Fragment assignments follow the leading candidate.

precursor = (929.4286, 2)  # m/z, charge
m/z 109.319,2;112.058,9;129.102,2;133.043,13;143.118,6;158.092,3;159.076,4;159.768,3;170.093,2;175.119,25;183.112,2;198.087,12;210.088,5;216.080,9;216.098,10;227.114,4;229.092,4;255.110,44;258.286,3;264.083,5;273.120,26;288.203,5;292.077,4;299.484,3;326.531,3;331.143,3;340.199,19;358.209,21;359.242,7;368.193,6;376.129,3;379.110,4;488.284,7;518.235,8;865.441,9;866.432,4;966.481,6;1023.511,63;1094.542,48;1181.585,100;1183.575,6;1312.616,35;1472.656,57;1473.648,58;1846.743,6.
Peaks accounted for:
y11 1181.585
y9 1023.511
y13 isotope 1473.648
y13 1472.656
y10 1094.542
b4-H2O 255.110
y12 1312.616
b4 273.120
y1 175.119
C(cam) immonium 133.043
b3-H2O 198.087
b3 216.098
y7 865.441
y4 488.284
y3 359.242
y8 966.481
b5-H2O 368.193
C(cam)M-CO internal 264.083
y2 288.203
GT internal 159.076
C(cam)MS internal 379.110
C(cam)M internal 292.077
y1-NH3 158.092
GIC(cam) internal 331.143
Ranking:
  GGTGIC(cam)MSAGTFTEEALR (0.99)
PTMs: carbamidomethylation on C6
Monoisotopic mass: 1856.8397 Da
Mass error: +1.6 ppm
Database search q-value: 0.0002
Protein match: TPR protein (TPE_2785, S5ZRD0)
Residues: 406-423
Neutral mass: 1856.843 Da

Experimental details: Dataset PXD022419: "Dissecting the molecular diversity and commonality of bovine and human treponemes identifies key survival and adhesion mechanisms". Peptides were produced with trypsin as the protease. MS instrument: Q Exactive.